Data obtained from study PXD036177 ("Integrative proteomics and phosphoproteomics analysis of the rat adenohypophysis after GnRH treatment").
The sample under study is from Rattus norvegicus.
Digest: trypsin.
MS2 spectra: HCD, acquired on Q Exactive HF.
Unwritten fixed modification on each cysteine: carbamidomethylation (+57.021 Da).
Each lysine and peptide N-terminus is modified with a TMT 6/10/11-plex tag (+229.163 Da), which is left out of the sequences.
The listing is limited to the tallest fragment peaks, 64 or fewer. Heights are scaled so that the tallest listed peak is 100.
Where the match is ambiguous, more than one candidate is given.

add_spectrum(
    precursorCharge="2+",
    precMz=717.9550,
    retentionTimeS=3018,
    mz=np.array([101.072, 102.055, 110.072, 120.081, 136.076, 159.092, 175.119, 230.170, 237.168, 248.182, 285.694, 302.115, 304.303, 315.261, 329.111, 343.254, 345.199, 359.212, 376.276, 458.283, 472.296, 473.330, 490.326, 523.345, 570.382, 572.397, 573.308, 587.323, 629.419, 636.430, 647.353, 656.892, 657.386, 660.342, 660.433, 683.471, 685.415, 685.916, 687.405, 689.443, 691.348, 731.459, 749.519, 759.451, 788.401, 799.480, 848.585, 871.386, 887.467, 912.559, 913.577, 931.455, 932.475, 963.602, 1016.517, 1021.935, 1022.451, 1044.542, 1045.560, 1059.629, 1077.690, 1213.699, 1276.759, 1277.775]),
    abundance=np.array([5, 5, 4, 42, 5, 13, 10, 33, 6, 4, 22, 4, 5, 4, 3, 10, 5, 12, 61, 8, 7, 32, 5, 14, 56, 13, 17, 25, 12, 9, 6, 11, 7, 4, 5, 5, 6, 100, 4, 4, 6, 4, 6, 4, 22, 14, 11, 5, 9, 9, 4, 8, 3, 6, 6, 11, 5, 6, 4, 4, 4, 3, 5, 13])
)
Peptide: EIDVLIFK
How sure: very strong
Mods: only the fixed ones; Chemical formula: C63[13C]8H117N11[15N]2O17; Theoretical neutral mass: 1433.8899 Da; Mass error: +3.8 ppm; Bond coverage: 7 of 7; Protein: Keratinocyte differentiation factor 1 (Kdf1, Q6AY88); Position in protein: 238-245; Order not fixed by the main ion series: none
Fragment matches: 102.06 -> immonium E, 120.08 -> immonium F, 230.17 -> intact tag, 359.21 -> b1, 376.28 -> y1, 472.30 -> b2, 523.35 -> y2, 587.32 -> b3, 636.43 -> y3, 749.52 -> y4, 799.48 -> b5, 848.59 -> y5, 912.56 -> b6, 963.60 -> y6, 1059.63 -> b7